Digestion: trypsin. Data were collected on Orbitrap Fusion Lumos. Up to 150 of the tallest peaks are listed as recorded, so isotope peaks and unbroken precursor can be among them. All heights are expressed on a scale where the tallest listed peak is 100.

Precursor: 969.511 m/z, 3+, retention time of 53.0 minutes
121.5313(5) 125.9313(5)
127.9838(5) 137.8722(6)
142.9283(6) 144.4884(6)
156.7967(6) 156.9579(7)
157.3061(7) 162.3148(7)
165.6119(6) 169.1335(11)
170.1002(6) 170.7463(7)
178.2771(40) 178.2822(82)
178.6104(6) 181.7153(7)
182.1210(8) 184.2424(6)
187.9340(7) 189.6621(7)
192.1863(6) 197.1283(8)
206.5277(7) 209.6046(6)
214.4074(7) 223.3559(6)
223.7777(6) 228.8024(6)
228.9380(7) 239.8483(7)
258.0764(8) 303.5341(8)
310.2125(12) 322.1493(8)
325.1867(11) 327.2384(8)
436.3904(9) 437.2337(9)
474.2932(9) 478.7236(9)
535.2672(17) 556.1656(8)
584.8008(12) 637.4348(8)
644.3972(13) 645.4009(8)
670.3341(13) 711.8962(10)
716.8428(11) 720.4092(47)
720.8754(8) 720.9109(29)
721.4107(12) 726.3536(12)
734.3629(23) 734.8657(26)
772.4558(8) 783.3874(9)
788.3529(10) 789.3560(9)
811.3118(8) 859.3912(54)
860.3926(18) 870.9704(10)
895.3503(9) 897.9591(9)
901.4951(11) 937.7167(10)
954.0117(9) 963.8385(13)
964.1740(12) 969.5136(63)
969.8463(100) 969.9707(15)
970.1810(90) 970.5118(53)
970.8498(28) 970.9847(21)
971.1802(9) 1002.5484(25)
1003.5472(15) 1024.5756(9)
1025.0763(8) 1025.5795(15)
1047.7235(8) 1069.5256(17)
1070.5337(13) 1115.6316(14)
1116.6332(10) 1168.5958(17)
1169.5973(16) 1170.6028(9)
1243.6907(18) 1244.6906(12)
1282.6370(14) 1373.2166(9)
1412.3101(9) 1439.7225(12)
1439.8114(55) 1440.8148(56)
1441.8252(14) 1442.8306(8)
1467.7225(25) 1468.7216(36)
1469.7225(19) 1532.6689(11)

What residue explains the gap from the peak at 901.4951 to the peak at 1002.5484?
A gap of 101.0533 fits threonine (T), residue mass 101.0477.

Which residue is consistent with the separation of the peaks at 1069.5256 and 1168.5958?
The gap comes to 99.0702. The residue that fits is valine (V), residue mass 99.0684.

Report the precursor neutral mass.
Mass (neutral) 2905.511 Da, computed as (m/z − 1.00728) × 3.

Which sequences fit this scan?
  TASRNEEAPLVNGQPVQLTEQGIDLVK 0.99

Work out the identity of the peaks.
310.2125 (internal PLV) | 325.1867 (internal QPV) | 474.2932 (y(4)) | 478.7236 (b(9)++) | 535.2672 (b(10)++) | 584.8008 (b(11)++) | 644.3972 (y(6)) | 645.4009 (y(6) M+1) | 670.3341 (b(13)++) | 711.8962 (y(13)-NH3++) | 720.4092 (y(13)++) | 720.9109 (y(13)++ M+1) | 721.4107 (y(13)++ M+2) | 734.3629 (b(14)++) | 734.8657 (b(14)++ M+1) | 772.4558 (y(7)) | 788.3529 (b(7)) | 789.3560 (b(7) M+1) | 859.3912 (b(8)) | 860.3926 (b(8) M+1) | 901.4951 (y(8)) | 963.8385 (parent-NH3+++) | 964.1740 (parent-NH3+++ M+1) | 969.5136 (parent+++) | 969.8463 (parent+++ M+1) | 970.1810 (parent+++ M+2) | 970.5118 (parent+++ M+3) | 1002.5484 (y(9)) | 1003.5472 (y(9) M+1) | 1024.5756 (y(19)++) | 1025.0763 (y(19)++ M+1) | 1025.5795 (y(19)++ M+2) | 1069.5256 (b(10)) | 1070.5337 (b(10) M+1) | 1115.6316 (y(10)) | 1116.6332 (y(10) M+1) | 1168.5958 (b(11)) | 1169.5973 (b(11) M+1) | 1170.6028 (b(11) M+2) | 1243.6907 (y(11)) | 1244.6906 (y(11) M+1) | 1282.6370 (b(12)) | 1439.7225 (a(14)) | 1439.8114 (y(13)) | 1440.8148 (y(13) M+1) | 1441.8252 (y(13) M+2) | 1442.8306 (y(13) M+3) | 1467.7225 (b(14)) | 1468.7216 (b(14) M+1) | 1469.7225 (b(14) M+2)

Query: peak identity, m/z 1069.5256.
The ion b(10) gives the peak at m/z 1069.5256; it corresponds to the first 10 residues (TASRNEEAPL), charge 1+.

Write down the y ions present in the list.
y4, y6, y7, y8, y9, y10, y11, y13 and y19.

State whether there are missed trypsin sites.
Missed sites: 1, after R4.